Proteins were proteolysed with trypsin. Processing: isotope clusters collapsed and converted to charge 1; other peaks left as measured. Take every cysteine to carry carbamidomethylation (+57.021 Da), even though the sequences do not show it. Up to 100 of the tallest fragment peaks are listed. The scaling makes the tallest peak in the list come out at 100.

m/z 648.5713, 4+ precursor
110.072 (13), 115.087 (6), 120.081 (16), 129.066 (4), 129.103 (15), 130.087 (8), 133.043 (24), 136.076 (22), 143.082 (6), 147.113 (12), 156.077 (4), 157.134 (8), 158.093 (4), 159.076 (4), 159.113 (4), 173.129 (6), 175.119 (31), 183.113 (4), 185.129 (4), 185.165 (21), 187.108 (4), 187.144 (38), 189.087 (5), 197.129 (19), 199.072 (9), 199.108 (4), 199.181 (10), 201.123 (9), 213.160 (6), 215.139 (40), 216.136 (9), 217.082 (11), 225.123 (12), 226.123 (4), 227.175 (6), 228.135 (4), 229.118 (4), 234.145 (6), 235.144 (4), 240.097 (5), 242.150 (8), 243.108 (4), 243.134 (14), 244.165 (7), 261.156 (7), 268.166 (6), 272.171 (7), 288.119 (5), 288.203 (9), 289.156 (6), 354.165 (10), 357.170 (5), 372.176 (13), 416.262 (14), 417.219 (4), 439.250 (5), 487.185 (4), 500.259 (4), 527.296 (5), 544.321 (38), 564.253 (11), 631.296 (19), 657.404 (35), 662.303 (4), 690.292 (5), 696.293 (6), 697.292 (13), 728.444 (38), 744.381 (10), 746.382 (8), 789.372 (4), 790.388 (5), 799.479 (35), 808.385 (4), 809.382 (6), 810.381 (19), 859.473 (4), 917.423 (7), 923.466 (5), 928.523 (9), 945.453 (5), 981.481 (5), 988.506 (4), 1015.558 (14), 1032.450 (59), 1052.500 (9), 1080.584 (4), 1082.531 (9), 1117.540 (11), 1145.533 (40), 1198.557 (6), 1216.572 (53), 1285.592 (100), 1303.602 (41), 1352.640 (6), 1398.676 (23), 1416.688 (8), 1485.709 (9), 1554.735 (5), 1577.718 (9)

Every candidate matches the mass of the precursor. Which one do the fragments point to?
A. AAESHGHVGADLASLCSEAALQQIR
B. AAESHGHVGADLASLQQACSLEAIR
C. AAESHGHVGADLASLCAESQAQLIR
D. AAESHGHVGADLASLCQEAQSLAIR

AAESHGHVGADLASLCSEAALQQIR, candidate A.

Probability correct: 0.99
Fragment assignments:
- 110.072: immonium H
- 115.087: a2
- 129.066: int(GA)
- 133.043: immonium C(cam)
- 143.082: b2
- 157.134: int(LA-CO)
- 158.093: y1-NH3
- 159.076: int(AS)
- 173.129: int(SL-CO)
- 175.119: y1
- 183.113: int(SL-H2O)
- 185.129: int(LA)
- 189.087: int(ES-CO)
- 199.072: int(ES-H2O)
- 201.123: int(SL)
- 217.082: int(ES)
- 228.135: int(VGA)
- 229.118: int(DL)
- 242.150: int(LQ)
- 288.119: int(AES)
- 288.203: y2
- 416.262: y3
- 527.296: y4-NH3
- 544.321: y4
- 657.404: y5
- 662.303: a7
- 690.292: b7
- 728.444: y6
- 799.479: y7
- 917.423: b10
- 928.523: y8
- 1015.558: y9
- 1032.450: b11
- 1117.540: a12
- 1145.533: b12
- 1198.557: b13-H2O
- 1216.572: b13
- 1285.592: b14-H2O
- 1303.602: b14
- 1398.676: b15-H2O
- 1416.688: b15